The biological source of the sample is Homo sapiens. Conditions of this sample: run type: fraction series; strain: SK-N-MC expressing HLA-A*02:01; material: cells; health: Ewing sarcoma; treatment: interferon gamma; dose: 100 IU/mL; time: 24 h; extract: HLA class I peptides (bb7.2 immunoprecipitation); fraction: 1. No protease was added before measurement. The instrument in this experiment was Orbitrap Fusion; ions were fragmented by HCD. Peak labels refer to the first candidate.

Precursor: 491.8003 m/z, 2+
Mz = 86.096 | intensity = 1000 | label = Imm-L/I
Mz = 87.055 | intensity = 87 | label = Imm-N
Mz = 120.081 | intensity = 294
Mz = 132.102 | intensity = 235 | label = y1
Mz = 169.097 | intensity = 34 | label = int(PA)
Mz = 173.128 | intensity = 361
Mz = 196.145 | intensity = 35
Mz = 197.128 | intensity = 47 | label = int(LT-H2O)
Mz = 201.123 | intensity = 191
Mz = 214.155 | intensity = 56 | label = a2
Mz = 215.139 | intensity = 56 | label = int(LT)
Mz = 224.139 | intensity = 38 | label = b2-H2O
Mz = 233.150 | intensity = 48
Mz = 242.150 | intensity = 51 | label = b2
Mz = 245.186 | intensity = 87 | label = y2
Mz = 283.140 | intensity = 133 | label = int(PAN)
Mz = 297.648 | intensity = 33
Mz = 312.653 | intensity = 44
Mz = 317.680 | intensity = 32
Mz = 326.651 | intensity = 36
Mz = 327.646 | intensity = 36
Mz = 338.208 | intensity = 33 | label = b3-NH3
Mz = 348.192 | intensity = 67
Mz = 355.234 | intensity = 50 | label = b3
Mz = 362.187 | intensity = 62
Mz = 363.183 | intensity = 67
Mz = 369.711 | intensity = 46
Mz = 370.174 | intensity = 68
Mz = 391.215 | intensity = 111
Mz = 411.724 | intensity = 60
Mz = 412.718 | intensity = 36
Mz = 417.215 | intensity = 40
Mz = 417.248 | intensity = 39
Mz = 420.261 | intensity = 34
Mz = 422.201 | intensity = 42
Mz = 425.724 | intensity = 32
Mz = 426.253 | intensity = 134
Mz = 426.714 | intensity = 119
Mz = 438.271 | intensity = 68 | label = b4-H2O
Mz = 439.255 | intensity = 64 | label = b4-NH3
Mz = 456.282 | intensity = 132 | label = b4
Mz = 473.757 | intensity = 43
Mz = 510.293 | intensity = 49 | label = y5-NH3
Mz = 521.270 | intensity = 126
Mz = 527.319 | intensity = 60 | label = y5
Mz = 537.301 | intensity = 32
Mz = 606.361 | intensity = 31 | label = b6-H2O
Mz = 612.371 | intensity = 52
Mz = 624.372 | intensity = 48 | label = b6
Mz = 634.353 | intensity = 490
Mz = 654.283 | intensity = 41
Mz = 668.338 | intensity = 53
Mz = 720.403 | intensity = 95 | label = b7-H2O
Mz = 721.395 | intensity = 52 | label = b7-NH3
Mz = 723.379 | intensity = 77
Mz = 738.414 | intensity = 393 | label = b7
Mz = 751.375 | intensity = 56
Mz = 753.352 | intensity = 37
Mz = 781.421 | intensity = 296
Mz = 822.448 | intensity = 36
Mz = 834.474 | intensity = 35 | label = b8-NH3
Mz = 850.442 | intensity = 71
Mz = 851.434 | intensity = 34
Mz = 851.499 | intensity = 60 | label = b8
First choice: QLLTPANLL
Estimated confidence: 99%
Mods: none | Formula: C45H79N11O13 | Calculated mass: 981.5859 Da | Mass error: +0.2 ppm | Explained intensity: 46% | Backbone bonds with an ion: 6 of 8 | Taxon: Homo sapiens | Neutral mass: 981.586 Da | Order not fixed by the main ion series: Q1-L2, P5-A6